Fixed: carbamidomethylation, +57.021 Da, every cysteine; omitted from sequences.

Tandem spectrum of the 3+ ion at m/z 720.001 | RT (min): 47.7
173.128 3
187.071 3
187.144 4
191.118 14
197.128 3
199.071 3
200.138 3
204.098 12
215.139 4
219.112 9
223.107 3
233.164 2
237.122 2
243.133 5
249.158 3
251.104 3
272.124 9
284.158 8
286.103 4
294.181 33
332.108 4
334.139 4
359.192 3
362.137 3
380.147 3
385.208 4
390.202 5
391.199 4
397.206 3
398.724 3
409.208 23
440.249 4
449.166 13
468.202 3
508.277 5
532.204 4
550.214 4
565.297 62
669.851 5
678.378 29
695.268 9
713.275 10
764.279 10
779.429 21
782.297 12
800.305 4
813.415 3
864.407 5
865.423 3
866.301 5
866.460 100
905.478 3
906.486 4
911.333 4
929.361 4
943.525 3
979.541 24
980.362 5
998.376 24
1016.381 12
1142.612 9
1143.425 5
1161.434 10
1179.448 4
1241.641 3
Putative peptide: FADDTYSESYISTIGVDFK - 99%
Monoisotopic mass: 2156.9790 Da; Explained intensity: 80%; Backbone bonds with an ion: 15 of 18; Measured neutral mass: 2156.981 Da; Order not shown by the fragments: F1-A2, E8-S9, F18-K19
Fragment matches:
| m/z | ion |
|---|---|
| 187.07 | internal-AD |
| 187.14 | internal-TI-CO |
| 191.12 | a2 |
| 197.13 | internal-TI-H2O |
| 215.14 | internal-TI |
| 219.11 | b2 |
| 223.11 | internal-YS-CO |
| 251.10 | internal-YS |
| 272.12 | internal-GVD |
| 294.18 | y2 |
| 332.11 | internal-DDT |
| 334.14 | b3 |
| 359.19 | internal-STIG |
| 362.14 | internal-DTY-H2O |
| 380.15 | internal-DTY |
| 385.21 | internal-IGVD |
| 391.20 | y3-H2O |
| 409.21 | y3 |
| 449.17 | b4 |
| 508.28 | y4 |
| 532.20 | b5-H2O |
| 550.21 | b5 |
| 565.30 | y5 |
| 678.38 | y6 |
| 695.27 | b6-H2O |
| 713.28 | b6 |
| 779.43 | y7 |
| 782.30 | b7-H2O |
| 800.31 | b7 |
| 866.46 | y8 |
| 911.33 | b8-H2O |
| 979.54 | y9 |
| 998.38 | b9-H2O |
| 1016.38 | b9 |
| 1142.61 | y10 |
| 1161.43 | b10-H2O |
| 1179.45 | b10 |

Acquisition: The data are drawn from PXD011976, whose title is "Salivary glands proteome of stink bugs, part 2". Species: Nezara viridula. Digestion of the proteins employed trypsin. Which instrument? Q Exactive Plus.